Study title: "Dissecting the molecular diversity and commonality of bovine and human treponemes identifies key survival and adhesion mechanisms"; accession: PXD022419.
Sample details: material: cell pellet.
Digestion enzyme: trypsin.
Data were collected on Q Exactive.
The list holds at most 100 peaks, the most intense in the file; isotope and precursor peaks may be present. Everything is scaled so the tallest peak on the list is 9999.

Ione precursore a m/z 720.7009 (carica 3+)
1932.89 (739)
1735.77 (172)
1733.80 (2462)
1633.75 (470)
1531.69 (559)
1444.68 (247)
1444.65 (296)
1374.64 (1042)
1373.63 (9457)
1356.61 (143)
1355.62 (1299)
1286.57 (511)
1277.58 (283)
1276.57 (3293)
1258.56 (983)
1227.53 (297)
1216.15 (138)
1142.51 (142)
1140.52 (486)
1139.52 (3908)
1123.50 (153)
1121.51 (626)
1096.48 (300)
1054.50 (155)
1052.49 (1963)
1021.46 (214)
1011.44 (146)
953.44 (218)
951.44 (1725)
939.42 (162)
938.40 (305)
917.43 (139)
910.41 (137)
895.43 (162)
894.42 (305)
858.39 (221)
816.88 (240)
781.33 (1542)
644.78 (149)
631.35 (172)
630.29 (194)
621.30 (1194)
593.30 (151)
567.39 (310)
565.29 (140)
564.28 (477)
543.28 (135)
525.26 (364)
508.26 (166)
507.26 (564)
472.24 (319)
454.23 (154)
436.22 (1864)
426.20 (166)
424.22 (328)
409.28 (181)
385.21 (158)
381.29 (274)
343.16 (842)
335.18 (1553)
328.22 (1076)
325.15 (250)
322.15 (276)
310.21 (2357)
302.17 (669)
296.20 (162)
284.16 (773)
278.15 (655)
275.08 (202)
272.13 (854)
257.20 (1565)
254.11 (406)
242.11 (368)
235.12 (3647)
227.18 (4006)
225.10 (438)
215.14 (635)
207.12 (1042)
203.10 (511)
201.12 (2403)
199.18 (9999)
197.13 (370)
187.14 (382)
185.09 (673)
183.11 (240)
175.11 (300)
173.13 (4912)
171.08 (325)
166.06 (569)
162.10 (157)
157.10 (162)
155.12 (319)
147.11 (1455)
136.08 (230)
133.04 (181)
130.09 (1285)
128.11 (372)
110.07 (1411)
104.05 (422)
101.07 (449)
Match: IITVTTSAPHSTGLC[Carbamidomethyl]GGATGMK (almost certain)
Mods: carbamidomethylation on C15 | Backbone bonds with an ion: 20 of 21 | Observed mass: 2159.081 Da
Peak annotations:
104.05	imm. M
110.07	imm. H
130.09	y1-NH3
133.04	imm. C(cam)
147.11	y1
173.13	internal-TV-CO
175.11	internal-TT-CO
183.11	internal-TV-H2O
185.09	internal-TT-H2O
187.14	internal-IT-CO
197.13	internal-IT-H2O
199.18	a2
201.12	internal-TV
203.10	internal-TT
207.12	internal-PH-CO
215.14	internal-IT
225.10	internal-HS
227.18	b2
235.12	internal-PH
275.08	internal-C[Carbamidomethyl]GG
278.15	y2
284.16	internal-TVT-H2O
302.17	internal-TVT
310.21	b3-H2O
322.15	internal-PHS
328.22	b3
335.18	y3
409.28	b4-H2O
436.22	y4
507.26	y5
564.28	y6
593.30	internal-PHSTGL
621.30	y7
630.29	y13-NH3²⁺
781.33	y8
816.88	y17²⁺
858.39	y18-H2O²⁺
894.42	y9
951.44	y10
1052.49	y11
1121.51	y12-H2O
1139.52	y12
1140.52	y12 isotope
1258.56	y13-H2O
1276.57	y13
1277.58	y13 isotope
1355.62	y14-H2O
1373.63	y14
1374.64	y14 isotope
1444.68	y15
1531.69	y16
1733.80	y18